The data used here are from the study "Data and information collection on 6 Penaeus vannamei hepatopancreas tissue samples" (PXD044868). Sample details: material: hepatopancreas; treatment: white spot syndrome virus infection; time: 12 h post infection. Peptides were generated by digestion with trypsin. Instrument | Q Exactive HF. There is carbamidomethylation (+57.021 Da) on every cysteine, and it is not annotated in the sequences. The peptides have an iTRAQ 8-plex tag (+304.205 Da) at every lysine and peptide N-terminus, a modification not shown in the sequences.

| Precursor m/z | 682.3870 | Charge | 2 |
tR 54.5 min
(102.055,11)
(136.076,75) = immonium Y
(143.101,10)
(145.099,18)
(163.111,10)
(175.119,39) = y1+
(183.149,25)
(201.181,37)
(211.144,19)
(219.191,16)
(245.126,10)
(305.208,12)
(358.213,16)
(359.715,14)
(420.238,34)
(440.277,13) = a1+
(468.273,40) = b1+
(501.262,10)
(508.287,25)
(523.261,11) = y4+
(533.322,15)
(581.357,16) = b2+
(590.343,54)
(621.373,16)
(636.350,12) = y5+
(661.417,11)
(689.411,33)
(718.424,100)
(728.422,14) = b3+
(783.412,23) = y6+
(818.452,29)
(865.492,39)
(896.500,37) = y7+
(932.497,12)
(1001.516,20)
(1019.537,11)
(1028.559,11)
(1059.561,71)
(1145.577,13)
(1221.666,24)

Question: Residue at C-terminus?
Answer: Arginine, written R.

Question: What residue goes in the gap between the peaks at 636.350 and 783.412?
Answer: Delta = 147.062; match: phenylalanine (F) (residue mass 147.068).

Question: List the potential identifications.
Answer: YLFLFSNR 99%
Further peaks fit a co-eluting peptide: DLGVENSYFPIFVSR (3+), giving y4+ 508.287, b2+ 533.322, b3+ 590.343, y5+ 621.373, b4+ 689.411, y6+ 718.424, b5+ 818.452, y7+ 865.492, b6+ 932.497, y8+ 1028.559